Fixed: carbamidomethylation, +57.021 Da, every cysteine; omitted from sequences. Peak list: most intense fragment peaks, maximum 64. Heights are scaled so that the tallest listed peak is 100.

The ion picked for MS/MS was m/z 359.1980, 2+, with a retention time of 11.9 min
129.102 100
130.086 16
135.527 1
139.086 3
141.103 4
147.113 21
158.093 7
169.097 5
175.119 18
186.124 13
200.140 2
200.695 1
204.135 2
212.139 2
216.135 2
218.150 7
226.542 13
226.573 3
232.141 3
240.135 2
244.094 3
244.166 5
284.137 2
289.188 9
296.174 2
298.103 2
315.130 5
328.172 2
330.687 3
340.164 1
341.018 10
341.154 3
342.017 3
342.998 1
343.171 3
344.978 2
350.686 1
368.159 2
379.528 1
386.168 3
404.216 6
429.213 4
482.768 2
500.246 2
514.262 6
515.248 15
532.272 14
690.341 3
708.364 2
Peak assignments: [(129.102, "y1-H2O"), (130.086, "y1-NH3"), (147.113, "y1"), (169.097, "b2-NH3"), (186.124, "b2"), (200.140, "y2-H2O"), (218.150, "y2"), (289.188, "y3"), (296.174, "b3-H2O"), (315.130, "internal QDA"), (330.687, "y6++"), (350.686, "p-NH3++"), (386.168, "internal QDAA"), (404.216, "y4"), (429.213, "b4"), (500.246, "b5"), (514.262, "y5-H2O"), (515.248, "y5-NH3"), (532.272, "y5")]
Proposed peptide: GKQDAAK
Confidence: 99%
Mods: none; Molecular formula: C29H52N10O11; Calculated monoisotopic mass: 716.3817 Da; Error: -0.4 ppm; Intensity explained: 68%; Cleavages seen: 6 of 6; Protein: Small ribosomal subunit protein uS5 (rpsE, H9UD80); Species: Fervidobacterium pennivorans; Measured neutral mass: 716.381 Da; Cleavage: one end was not made by the enzyme; Order not shown by the fragments: none

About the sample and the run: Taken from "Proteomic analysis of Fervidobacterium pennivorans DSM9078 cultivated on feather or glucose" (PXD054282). The sample originates from Fervidobacterium pennivorans DSM 9078. Experimental condition: strain: DSM 9078; genome: CP003260. The protease here was trypsin. The measurements were made on Orbitrap Exploris 480.